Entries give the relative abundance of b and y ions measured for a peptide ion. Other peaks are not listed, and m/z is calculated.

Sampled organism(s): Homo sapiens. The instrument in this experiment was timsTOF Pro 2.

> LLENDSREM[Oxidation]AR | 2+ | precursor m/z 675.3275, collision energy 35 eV
227.175 83 b2
356.218 32 b3
585.288 42 b5
678.335 21 y5
765.367 32 y6
994.437 42 y8
1123.480 100 y9
1236.564 55 y10

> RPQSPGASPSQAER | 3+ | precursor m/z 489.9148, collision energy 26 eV
312.167 92 b6(2+)
387.691 100 y7(2+)
469.252 33 b4
590.289 58 y5
623.326 19 b6
687.342 56 y6
694.363 43 b7
774.374 41 y7
781.395 85 b8

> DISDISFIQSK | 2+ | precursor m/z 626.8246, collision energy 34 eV
316.150 17 b3
362.203 60 y3
431.177 71 b4
475.287 100 y4
544.261 64 b5
622.356 33 y5
631.293 44 b6
709.388 82 y6
778.362 28 b7
822.472 27 y7
937.499 33 y8
1024.531 39 y9

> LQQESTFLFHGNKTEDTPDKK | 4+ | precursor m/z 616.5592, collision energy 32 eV
242.150 31 b2
244.147 2 y4(2+)
275.208 42 y2
370.208 43 b3
390.235 19 y3
467.230 12 y8(2+)
487.287 26 y4
499.251 22 b4
586.283 21 b5
588.299 48 y10(2+)
588.335 53 y5
616.309 33 b10(2+)
685.339 100 y12(2+)
687.331 51 b6
703.362 14 y6
758.873 11 y13(2+)
815.415 15 y14(2+)
816.412 25 b14(2+)
832.405 14 y7
834.399 19 b7
888.949 27 y15(2+)
933.452 15 y8
939.473 18 y16(2+)
947.483 18 b8
982.989 11 y17(2+)
1047.510 26 y18(2+)
1061.547 21 y9
1094.552 16 b9
1232.612 22 y11

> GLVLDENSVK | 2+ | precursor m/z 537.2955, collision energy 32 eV
246.181 17 y2
270.181 31 b3
333.213 21 y3
383.265 29 b4
447.256 22 y4
576.299 28 y5
691.326 17 y6
741.378 16 b7
804.410 100 y7
828.410 14 b8
903.478 33 y8
927.478 12 b9

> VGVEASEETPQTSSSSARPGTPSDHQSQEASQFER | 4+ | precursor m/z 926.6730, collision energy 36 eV
256.166 86 b3
385.208 78 b4
543.277 31 b6
579.289 45 y4
666.321 55 y5
737.358 41 y6
801.362 79 b8
823.364 42 y14(2+)
902.398 42 y16(2+)
902.410 100 b9
902.421 51 b18(2+)
1081.491 42 y9
1151.526 58 y21(2+)
1209.549 35 y10
1289.082 57 y24(2+)
1346.608 48 y11

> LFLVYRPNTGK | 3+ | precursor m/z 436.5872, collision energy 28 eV
261.160 32 b2
418.225 39 y7(2+)
467.759 27 y8(2+)
516.278 26 y5
524.301 100 y9(2+)
597.835 17 y10(2+)
672.379 19 y6
792.477 4 b6
835.442 61 y7
934.510 33 y8
1047.595 11 y9

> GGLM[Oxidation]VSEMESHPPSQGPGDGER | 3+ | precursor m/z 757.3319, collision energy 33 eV
375.170 95 b4
474.238 56 b5
561.270 45 b6
630.284 68 y6
660.800 85 y13(2+)
687.306 60 y7
690.313 71 b7
898.879 78 y17(2+)
902.396 100 y9
948.413 47 y18(2+)
999.449 83 y10
1078.473 28 y20(2+)

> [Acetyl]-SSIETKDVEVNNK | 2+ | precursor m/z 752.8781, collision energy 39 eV
261.156 74 y2
330.166 100 b3
459.209 74 b4
474.267 71 y4
945.500 66 y8
1046.548 40 y9
1175.590 45 y10

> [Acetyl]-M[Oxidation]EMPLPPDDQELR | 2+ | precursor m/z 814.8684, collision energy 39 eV
288.203 25 y2
319.096 75 b2
450.136 100 b3
545.304 16 y4
547.189 19 b4
660.273 11 b5
660.331 19 y5
757.326 13 b6
775.358 13 y6
872.411 18 y7
969.464 92 y8
1082.548 13 y9
1179.600 36 y10
1310.641 8 y11

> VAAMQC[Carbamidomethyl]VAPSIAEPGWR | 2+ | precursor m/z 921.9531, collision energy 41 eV
242.150 83 b3
501.249 80 b5
515.273 75 y4
644.315 50 y5
661.280 60 b6
715.352 63 y6
760.348 44 b7
831.385 94 b8
915.468 22 y8
1012.521 54 y9
1083.558 100 y10
1182.627 19 y11
1199.591 26 b12
1328.634 30 b13
1342.657 49 y12